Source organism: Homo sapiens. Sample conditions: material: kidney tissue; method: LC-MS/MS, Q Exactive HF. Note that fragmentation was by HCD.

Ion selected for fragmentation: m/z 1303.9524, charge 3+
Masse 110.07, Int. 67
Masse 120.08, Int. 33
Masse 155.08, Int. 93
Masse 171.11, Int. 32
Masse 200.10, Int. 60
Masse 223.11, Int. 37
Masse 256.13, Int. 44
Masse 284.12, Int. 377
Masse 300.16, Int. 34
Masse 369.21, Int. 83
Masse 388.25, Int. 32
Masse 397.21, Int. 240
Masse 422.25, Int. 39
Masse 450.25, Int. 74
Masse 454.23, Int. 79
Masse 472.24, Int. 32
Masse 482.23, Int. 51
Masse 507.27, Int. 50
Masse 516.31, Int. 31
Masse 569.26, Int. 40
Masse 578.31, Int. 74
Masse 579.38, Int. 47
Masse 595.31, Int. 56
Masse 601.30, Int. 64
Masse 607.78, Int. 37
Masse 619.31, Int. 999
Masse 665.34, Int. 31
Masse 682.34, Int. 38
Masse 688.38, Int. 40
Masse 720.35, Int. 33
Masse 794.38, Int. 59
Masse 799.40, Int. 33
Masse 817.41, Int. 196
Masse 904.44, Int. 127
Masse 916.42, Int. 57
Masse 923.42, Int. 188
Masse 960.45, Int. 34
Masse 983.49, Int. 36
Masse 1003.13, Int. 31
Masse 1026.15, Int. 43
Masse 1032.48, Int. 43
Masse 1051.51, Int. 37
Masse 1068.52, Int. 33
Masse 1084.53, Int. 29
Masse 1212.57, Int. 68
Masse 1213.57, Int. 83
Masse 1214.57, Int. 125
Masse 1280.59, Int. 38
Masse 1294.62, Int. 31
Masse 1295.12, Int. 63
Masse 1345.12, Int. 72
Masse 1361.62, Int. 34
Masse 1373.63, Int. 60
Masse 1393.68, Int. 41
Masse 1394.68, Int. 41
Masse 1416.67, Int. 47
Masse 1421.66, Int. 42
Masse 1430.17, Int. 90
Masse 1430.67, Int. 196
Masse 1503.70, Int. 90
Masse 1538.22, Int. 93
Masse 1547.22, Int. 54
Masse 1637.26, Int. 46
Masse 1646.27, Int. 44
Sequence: AQLHGASEEPGHFSLTNAASTHTTNEGIFSPTPGELGF
Confidence in the match: very likely, 90%
Precursor mass error: +2.9 ppm; Bond coverage: 18 of 37; Source protein: Basement membrane-specific heparan sulfate proteoglycan core protein (HSPG2, P98160); Species: Homo sapiens; Order taken from the database: A1-Q2, L3-H4, P10-H12, S14-N25, P33-L36, G37-F38
Assignments: 110.07: imm H, 120.08: imm F, 155.08: int. PG, 171.11: int. GI, 200.10: b2, 223.11: y2, 256.13: int. TPG, 284.12: int. EPG, 300.16: int. EGI, 397.21: int. PGEL, 422.25: a4, 450.25: b4, 454.23: int. PGELG, 482.23: int. PTPGE, 507.27: b5, 578.31: b6, 595.31: int. PTPGEL, 601.30: y6-H2O, 607.78: b12^2+, 619.31: y6, 665.34: b7, 720.35: y7, 794.38: b8, 799.40: y8-H2O, 817.41: y8, 904.44: y9, 923.42: b9, 1051.51: y10, 1280.59: b25^2+, 1345.12: b26^2+, 1361.62: b13, 1373.63: b27^2+, 1421.66: b28-NH3^2+, 1430.17: b28^2+, 1430.67: b28^2+ M+1, 1503.70: b29^2+, 1538.22: b30-H2O^2+, 1547.22: b30^2+, 1637.26: b32-H2O^2+, 1646.27: b32^2+